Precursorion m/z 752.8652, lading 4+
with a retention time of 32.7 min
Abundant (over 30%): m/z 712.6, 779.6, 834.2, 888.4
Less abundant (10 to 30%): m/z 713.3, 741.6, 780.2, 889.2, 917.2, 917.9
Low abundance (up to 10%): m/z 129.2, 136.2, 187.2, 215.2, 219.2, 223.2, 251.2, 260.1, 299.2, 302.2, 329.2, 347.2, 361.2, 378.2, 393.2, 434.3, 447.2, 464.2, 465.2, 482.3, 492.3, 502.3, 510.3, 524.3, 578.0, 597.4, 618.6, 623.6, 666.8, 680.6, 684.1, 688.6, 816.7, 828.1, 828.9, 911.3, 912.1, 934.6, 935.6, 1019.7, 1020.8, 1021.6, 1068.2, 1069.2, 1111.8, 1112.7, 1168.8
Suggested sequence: AGMSYYNSPGLHVQHMGASHGITRPSPR (near certain)
Modifications: none
Elemental formula: C129H198N42O38S2
Calculated monoisotopic mass: 3007.4294 Da
Intensity explained: 68%
Bonds covered: 10 of 27
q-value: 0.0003
Precursor neutral mass: 3007.432 Da
Residues whose order the peaks leave open: A1-M3, P9-L11, H12-V13, Q14-S19, H20-I22, T23-R28
Fragment assignments:
136.2: immonium Y
260.1: b3
329.2: b4-H2O
347.2: b4
492.3: b5-H2O
510.3: b5
712.6: y20+++
713.3: y6
741.6: y21+++
779.6: y22+++
816.7: y15++
828.1: y23-H2O+++ or y23-NH3+++
834.2: y23+++
888.4: y24+++
917.2: y25+++
934.6: y17++
1020.8: y9
1068.2: y20++
1111.8: y21++
1168.8: y22++

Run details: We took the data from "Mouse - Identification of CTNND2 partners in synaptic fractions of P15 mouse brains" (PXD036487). Source organism: Mus musculus. Sample details: strain: Swiss; material: brain synaptic membrane fraction; time: postnatal day 15. Protein digestion was performed with trypsin. Tandem mass spectra were obtained on Orbitrap Fusion by means of HCD fragmentation. Fragments were measured at unit resolution, so match them within 0.5 m/z.